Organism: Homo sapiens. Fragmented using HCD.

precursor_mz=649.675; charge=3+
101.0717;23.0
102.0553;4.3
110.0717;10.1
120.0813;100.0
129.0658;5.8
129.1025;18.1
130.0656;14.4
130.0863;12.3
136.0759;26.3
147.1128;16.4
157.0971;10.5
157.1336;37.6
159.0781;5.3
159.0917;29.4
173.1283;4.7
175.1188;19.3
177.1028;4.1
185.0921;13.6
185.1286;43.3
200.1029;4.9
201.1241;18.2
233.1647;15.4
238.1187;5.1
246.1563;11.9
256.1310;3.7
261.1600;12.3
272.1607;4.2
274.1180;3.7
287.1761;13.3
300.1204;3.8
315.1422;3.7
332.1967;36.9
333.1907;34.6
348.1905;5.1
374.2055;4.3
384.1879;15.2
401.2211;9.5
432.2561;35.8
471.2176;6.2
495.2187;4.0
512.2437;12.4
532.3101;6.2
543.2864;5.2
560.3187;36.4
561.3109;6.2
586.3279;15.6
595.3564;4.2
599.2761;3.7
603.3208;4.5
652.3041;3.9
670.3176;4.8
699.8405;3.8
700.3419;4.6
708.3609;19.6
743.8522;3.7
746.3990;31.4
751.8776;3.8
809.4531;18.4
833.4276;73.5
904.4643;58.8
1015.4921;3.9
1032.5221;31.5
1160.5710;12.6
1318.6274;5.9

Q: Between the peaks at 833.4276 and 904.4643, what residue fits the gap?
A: gap=71.0367; residue=alanine (A); residue mass=71.0371

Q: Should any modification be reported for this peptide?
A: None.

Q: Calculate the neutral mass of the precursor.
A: 1946.003 Da [(m/z − 1.00728) × 3].

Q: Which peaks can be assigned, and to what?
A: 175.1188 = y1 | 246.1563 = y2 | 333.1907 = y3 | 432.2561 = y4 | 560.3187 = y5 | 746.3990 = y6 | 833.4276 = y7 | 904.4643 = y8 | 1032.5221 = y9 | 1160.5710 = y10 | 1318.6274 = y12 | 708.3609 = y13++ | 751.8776 = y14++ | 185.1286 = b2 | 332.1967 = b3 | 532.3101 = b5 | 543.2864 = y5-NH3 | 1015.4921 = y9-NH3 | 699.8405 = y13-NH3++ | 157.1336 = a2 | 157.0971 = internal-SP-CO | 159.0781 = internal-SA | 173.1283 = internal-LS-CO | 185.0921 = internal-SP | 200.1029 = internal-AQ | 201.1241 = internal-LS | 233.1647 = internal-LF-CO | 238.1187 = internal-PSA-H2O | 256.1310 = internal-PSA | 261.1600 = internal-LF | 274.1180 = internal-SW | 348.1905 = internal-FLS | 384.1879 = internal-PSAQ | 512.2437 = internal-PSAQQ | 101.0717 = Imm-Q | 120.0813 = Imm-F | 159.0917 = Imm-W | 700.3419 = y13-NH3++ 13C

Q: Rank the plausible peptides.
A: ALFLSPSAQQASWQVSAR (confident)

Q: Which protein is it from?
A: Apolipoprotein B-100 (APOB, P04114), residues 3075 to 3092.

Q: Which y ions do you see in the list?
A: y1, y2, y3, y4, y5, y6, y7, y8, y9, y10, y12, y13 and y14.

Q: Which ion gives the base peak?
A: For m/z 120.0813, the assignment is Imm-F: the immonium ion of phenylalanine.

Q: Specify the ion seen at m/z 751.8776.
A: m/z 751.8776 is identified as y14++, representing the last 14 residues (SPSAQQASWQVSAR), charge 2+.